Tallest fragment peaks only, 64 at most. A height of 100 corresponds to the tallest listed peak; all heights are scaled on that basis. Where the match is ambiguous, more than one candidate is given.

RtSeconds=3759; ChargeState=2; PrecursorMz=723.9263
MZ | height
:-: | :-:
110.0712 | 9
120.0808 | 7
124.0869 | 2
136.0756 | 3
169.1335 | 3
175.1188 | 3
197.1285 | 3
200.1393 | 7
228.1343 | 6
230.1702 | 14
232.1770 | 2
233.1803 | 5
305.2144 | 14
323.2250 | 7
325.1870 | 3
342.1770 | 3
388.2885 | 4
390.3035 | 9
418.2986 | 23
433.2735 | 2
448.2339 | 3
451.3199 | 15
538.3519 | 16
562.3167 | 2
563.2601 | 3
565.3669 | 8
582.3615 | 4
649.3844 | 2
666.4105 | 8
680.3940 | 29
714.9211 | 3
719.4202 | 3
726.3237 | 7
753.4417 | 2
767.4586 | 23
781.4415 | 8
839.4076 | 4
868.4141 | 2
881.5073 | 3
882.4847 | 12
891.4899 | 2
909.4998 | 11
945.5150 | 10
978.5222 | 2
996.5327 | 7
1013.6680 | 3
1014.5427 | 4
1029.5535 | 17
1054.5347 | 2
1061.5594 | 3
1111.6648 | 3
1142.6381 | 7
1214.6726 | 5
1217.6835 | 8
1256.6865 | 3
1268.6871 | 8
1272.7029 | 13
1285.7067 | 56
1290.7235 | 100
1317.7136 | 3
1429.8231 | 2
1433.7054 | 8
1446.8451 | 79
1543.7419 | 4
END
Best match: [+304.2071]-LFDTQSK[+304.2071]
Posterior probability: 99%
Molecular formula: C53[13C]14H109N11[15N]4O19; Share of listed intensity explained: 47%; Backbone bonds with an ion: 6 of 6; Neutral mass: 1445.838 Da; Residues the ladder does not order: none
Explained peaks: [(451.3199, "y1 +K[+304.2071]"), (538.3519, "y2 +S"), (666.4105, "y3 +Q"), (767.4586, "y4 +T"), (882.4847, "y5 +D"), (1029.5535, "y6 +F"), (418.2986, "b1 +[+304.2071]-L"), (565.3669, "b2 +F"), (680.3940, "b3 +D"), (781.4415, "b4 +T"), (909.4998, "b5 +Q"), (996.5327, "b6 +S"), (649.3844, "y3-NH3"), (891.4899, "b5-H2O"), (978.5222, "b6-H2O"), (390.3035, "a1"), (753.4417, "a4"), (881.5073, "a5"), (714.9211, "parent-H2O²⁺"), (1446.8451, "parent"), (120.0808, "imm. F"), (305.2144, "cleaved tag")]

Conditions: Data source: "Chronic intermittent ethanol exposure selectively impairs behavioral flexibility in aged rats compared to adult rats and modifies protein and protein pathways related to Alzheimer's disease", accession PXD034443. Organism of origin: Rattus norvegicus. Sample details: material: hippocampus; time: young adult (8 weeks old at start); tmt mix: ethanol gavage and water gavage rats; fraction: 12. Digestion was done with trypsin. Note that the instrument was Q Exactive HF.